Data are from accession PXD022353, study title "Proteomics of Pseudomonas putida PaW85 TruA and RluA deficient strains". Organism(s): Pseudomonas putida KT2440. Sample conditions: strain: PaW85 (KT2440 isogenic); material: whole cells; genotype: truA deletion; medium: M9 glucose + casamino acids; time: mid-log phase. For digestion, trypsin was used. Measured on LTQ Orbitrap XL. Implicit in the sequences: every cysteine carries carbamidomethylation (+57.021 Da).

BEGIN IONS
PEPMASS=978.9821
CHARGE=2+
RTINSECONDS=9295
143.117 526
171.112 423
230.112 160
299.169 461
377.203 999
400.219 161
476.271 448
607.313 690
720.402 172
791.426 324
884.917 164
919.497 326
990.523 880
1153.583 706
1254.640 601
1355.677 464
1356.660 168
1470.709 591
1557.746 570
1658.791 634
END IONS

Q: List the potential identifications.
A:
1) GLQTSDTTYAQALMVTEK, probability 99%

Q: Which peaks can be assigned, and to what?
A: 143.117 a2, 171.112 b2, 230.112 internal-QT, 299.169 b3, 377.203 y3, 400.219 b4, 476.271 y4, 607.313 y5, 720.402 y6, 791.426 y7, 884.917 y16-18^2, 919.497 y8, 990.523 y9, 1153.583 y10, 1254.640 y11, 1355.677 y12, 1470.709 y13, 1557.746 y14, 1658.791 y15

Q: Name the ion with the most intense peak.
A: Assignment for m/z 377.203: y3, i.e. the last 3 residues (TEK), charge 1+.

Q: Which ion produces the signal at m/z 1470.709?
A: Ion y13 is the peak at m/z 1470.709: the last 13 residues (DTTYAQALMVTEK), charge 1+.

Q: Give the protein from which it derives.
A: 3-hydroxybutyryl-CoA dehydrogenase (hbd, Q88GG9), residues 156 to 173.

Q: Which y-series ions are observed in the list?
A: y3, y4, y5, y6, y7, y8, y9, y10, y11, y12, y13, y14 and y15.